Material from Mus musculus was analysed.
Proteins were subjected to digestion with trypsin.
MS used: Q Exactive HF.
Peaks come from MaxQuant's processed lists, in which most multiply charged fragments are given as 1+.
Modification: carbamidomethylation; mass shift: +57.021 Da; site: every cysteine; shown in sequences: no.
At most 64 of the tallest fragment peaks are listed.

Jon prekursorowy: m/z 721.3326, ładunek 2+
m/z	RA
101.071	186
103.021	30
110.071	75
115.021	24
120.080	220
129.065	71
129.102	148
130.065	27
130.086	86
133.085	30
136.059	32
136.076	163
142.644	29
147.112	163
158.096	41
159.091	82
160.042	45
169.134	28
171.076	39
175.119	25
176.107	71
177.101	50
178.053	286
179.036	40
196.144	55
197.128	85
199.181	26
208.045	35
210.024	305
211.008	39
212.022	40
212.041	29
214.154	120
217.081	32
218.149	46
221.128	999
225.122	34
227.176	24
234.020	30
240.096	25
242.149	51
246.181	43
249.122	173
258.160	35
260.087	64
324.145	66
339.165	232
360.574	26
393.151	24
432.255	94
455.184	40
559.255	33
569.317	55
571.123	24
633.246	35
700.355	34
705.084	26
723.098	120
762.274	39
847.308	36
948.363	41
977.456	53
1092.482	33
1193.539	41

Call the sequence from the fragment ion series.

From precursor m/z 721.3326 and charge 2+, the neutral mass comes to 1440.651 Da.

In the y series, reading runs from the C-terminus and begins at water plus a proton (19.018):
y1 147.112: +128.094 = K
y2 246.181: +99.069 = V
y3 432.255: +186.074 = W
y4 569.317: +137.062 = H
y5 700.355: +131.038 = M
y7 977.456: +277.101 = a mass that would fit N + Y
y8 1092.482: +115.026 = D
y9 1193.539: +101.057 = T
Beyond the last y ion, up to the whole peptide (MH+): 248.12 = a mass that would fit F + T

Combined: (248.12 Da)TD(277.101 Da)MHWVK. These steps give only the mass of each gap.

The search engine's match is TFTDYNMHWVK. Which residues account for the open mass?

- TF: calculated 248.116, observed 248.12
- YN: calculated 277.106, observed 277.101
The whole peptide comes to 1440.650 Da, against 1440.651 measured.

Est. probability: 99%
Labelled peaks:
immonium H: 110.071
immonium F: 120.080
y1-H2O+: 129.102
y1-NH3+: 130.086
immonium Y: 136.076
y1+: 147.112
immonium W: 159.091
int(TD): 217.081
a2+: 221.128
y2+: 246.181
b2+: 249.122
int(HW): 324.145
y3+: 432.255
int(MHW): 455.184
y4+: 569.317
y5+: 700.355
y7+: 977.456
y8+: 1092.482
y9+: 1193.539